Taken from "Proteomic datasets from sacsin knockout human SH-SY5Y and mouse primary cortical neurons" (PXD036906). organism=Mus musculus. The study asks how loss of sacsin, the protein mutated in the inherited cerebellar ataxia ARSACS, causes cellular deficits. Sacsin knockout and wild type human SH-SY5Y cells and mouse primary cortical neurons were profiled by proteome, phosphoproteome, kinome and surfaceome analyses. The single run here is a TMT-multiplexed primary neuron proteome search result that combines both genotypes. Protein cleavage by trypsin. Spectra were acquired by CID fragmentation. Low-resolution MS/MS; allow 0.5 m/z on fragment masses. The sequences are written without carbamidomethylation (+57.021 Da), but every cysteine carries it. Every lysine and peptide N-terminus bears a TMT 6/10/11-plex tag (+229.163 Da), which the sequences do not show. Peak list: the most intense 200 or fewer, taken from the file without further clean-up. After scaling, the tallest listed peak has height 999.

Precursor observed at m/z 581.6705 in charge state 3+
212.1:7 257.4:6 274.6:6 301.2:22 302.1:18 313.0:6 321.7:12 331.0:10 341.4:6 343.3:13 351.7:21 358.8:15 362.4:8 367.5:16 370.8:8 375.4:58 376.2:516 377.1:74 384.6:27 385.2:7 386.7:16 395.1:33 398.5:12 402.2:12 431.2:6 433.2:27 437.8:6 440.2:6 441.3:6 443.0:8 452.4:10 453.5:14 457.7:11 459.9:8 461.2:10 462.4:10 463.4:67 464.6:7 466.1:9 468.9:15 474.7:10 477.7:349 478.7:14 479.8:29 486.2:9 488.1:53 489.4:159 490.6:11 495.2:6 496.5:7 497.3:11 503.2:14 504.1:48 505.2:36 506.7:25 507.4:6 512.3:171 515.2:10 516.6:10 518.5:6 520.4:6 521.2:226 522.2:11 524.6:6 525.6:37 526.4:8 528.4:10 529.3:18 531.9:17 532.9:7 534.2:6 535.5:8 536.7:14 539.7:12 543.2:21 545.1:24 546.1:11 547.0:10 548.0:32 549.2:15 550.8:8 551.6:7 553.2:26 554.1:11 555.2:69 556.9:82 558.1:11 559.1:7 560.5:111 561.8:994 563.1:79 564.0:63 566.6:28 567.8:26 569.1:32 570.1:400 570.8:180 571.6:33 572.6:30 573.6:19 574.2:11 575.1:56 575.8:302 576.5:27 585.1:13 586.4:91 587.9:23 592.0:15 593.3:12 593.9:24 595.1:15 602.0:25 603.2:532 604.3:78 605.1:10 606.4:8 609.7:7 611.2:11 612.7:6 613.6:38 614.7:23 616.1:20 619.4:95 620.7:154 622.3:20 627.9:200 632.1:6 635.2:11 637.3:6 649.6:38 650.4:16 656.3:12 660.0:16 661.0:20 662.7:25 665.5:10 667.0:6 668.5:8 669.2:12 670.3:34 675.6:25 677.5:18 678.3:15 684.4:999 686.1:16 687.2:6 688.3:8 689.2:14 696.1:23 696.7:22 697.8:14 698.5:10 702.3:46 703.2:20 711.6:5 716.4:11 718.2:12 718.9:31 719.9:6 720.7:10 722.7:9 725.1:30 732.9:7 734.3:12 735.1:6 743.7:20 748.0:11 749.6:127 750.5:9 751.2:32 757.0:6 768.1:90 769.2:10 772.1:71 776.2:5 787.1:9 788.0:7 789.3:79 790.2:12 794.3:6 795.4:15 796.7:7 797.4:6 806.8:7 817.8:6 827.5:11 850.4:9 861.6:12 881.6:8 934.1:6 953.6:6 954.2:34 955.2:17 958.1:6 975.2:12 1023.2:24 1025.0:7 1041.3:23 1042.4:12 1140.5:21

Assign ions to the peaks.
- y1, 376.2
- y2, 489.4
- y3, 603.2
- y4, 702.3
- y5, 789.3
- y5++, 395.1
- y6++, 488.1
- y7++, 545.1
- y8++, 593.9
- b3, 556.9
- b5, 768.1
- b6, 954.2
- b6++, 477.7
- b7, 1041.3
- b7++, 521.2
- b8, 1140.5
- b9++, 627.9
- b10++, 684.4
- y3-NH3, 586.4
- b7-H2O++, 512.3
- b8-H2O++, 561.8
- p-H2O+++, 575.8
- y1 M+1, 377.1
- b3 M+1, 558.1
- y3 M+1, 604.3
- y4 M+1, 703.2
- b5 M+1, 769.2
- y5 M+1, 790.2
- b6 M+1, 955.2
- b7 M+1, 1042.4

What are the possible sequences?
NVNPNWSVNIK - 0.99

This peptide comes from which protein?
Serine/threonine-protein kinase DCLK2 (Dclk2, Q6PGN3), residues 160 to 170.

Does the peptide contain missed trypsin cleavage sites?
Zero missed sites.

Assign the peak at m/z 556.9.
The identity of the m/z 556.9 peak is b3: the first 3 residues (NVN), charge 1+.